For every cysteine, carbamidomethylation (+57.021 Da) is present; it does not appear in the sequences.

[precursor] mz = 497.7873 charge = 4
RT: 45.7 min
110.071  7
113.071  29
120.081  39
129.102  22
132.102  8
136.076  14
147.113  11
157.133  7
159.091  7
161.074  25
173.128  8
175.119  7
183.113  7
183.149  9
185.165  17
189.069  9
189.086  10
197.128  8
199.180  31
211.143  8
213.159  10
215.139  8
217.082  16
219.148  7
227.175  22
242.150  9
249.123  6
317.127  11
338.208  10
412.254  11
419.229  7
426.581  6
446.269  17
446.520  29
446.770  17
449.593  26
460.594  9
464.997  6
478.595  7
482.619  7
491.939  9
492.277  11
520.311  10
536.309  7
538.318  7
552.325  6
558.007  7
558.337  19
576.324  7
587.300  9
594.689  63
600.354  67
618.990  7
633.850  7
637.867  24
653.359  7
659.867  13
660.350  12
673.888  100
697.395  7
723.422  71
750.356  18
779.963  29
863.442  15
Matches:
#1 GMQLLVFPRPGQTLRFK [90%]
Modifications: none
Theoretical neutral mass: 1987.1190 Da
Error: +0.6 ppm
Explained intensity: 41%
Bond coverage: 7 of 16
Measured neutral mass: 1987.120 Da
Interpreted peaks: 147.11: y1; 600.35: y10^2; 673.89: y11^2; 449.59: y11^3; 723.42: y12^2; 482.62: y12^3; 779.96: y13^2; 520.31: y13^3; 558.01: y14^3; 189.07: b2; 317.13: b3; 129.10: y1-H2O; 161.07: a2; 120.08: imm(F)

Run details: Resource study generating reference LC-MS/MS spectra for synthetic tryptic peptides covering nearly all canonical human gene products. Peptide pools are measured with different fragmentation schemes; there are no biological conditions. Note that fragmentation was by HCD. Sample: chemically synthesised peptides.